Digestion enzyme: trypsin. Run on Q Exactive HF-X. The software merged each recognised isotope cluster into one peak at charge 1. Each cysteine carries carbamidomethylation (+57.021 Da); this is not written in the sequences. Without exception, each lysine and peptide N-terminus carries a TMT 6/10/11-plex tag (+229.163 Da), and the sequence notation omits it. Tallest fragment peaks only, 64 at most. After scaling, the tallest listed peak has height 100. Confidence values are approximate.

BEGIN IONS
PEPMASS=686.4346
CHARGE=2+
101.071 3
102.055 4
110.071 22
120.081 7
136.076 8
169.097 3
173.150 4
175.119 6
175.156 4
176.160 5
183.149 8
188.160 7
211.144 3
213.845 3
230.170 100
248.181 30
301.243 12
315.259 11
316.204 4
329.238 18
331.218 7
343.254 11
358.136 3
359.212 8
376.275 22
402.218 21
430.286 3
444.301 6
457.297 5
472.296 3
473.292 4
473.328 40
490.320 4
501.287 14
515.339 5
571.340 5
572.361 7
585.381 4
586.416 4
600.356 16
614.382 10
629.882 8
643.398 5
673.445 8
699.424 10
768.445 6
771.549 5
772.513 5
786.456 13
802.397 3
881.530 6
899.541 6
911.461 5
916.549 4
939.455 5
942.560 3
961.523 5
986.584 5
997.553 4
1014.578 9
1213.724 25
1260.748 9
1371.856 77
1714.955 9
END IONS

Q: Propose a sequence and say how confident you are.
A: GDVVVSLPK 99%

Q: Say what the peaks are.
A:
m/z 376.275: y1
m/z 473.328: y2
m/z 586.416: y3
m/z 673.445: y4
m/z 772.513: y5
m/z 402.218: b2
m/z 501.287: b3
m/z 600.356: b4
m/z 699.424: b5
m/z 786.456: b6
m/z 899.541: b7
m/z 768.445: b6-H2O
m/z 881.530: b7-H2O
m/z 473.292: a3
m/z 572.361: a4
m/z 1371.856: precursor
m/z 230.170: tag ion

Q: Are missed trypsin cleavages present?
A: None.

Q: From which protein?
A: Neuroblast differentiation-associated protein AHNAK (AHNAK, Q09666), residues 3687 to 3695.

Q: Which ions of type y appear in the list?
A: y1, y2, y3, y4 and y5.

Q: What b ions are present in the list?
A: b2, b3, b4, b5, b6 and b7.